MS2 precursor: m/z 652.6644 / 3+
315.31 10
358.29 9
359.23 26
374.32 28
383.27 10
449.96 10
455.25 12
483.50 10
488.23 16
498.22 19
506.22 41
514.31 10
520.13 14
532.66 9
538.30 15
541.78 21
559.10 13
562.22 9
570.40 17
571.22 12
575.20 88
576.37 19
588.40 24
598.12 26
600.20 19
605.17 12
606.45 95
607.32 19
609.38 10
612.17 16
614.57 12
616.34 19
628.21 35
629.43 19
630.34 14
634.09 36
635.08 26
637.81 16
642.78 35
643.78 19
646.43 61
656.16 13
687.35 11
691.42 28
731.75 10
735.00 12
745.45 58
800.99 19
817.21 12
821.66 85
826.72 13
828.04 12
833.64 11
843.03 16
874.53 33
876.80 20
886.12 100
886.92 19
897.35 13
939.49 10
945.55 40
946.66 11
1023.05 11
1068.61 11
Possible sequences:
#1 (cam)-KENSREPLAEVASESPR (likely, 65%)
#2 K(cam)ENSREPLAEVASESPR (long shot, 25%)
Same sequence; the site is what is uncertain.
Neutral mass: 1954.971 Da
Ions assigned, assuming the first:
886.12 → y16^2+
606.45 → b10^2+
575.20 → y5
821.66 → y15^2+
646.43 → y6
745.45 → y7
506.22 → b8^2+
945.55 → y9
642.78 → y12^2+
874.53 → y8
691.42 → b12^2+
359.23 → y3
541.78 → b9^2+
576.37 → y5 M+1
488.23 → y4
843.03 → b15^2+
656.16 → b11^2+
735.00 → b13^2+
946.66 → y9 M+1
315.31 → b2
449.96 → b7^2+

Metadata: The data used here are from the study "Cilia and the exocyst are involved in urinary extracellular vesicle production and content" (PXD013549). Species sampled: Canis lupus familiaris. Sample details: strain: MDCK; material: extracellular vesicles from conditioned medium; medium: MEM with 5% exosome-depleted FBS; extract: ultracentrifugation pellet, tryptic digest. Digest: trypsin. Source instrument: LTQ Orbitrap Elite. Low-resolution MS/MS; allow 0.5 m/z on fragment masses.